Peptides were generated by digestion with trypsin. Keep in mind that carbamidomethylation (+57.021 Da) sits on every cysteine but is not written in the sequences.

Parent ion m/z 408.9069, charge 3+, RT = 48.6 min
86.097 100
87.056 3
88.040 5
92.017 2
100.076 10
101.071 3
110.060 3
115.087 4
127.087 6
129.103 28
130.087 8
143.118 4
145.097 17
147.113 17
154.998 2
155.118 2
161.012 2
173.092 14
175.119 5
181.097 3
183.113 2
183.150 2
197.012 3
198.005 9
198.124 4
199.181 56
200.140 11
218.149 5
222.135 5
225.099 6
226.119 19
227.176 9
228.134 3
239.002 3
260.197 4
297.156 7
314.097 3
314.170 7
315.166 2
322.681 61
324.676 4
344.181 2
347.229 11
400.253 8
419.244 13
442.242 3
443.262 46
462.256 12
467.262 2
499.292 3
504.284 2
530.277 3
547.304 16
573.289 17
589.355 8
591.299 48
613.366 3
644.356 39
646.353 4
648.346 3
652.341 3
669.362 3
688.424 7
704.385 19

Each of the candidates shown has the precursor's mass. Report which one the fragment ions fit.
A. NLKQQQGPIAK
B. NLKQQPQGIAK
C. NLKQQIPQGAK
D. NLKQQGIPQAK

D = NLKQQGIPQAK. Totals of matched b and y ions: 6 for A, 6 for B, 6 for C and 9 for D.

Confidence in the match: confident
Fragment matches: 147.113 (y1); 218.149 (y2); 443.262 (y4); 222.135 (y4^2); 613.366 (y6); 499.292 (y9^2); 228.134 (b2); 669.362 (b6); 504.284 (b9^2); 129.103 (y1-H2O); 130.087 (y1-NH3); 467.262 (b4-NH3); 652.341 (b6-NH3); 87.056 (a1); 200.140 (a2); 297.156 (internal-PQA); 442.242 (internal-KQQG); 86.097 (imm L/I); 101.071 (imm Q)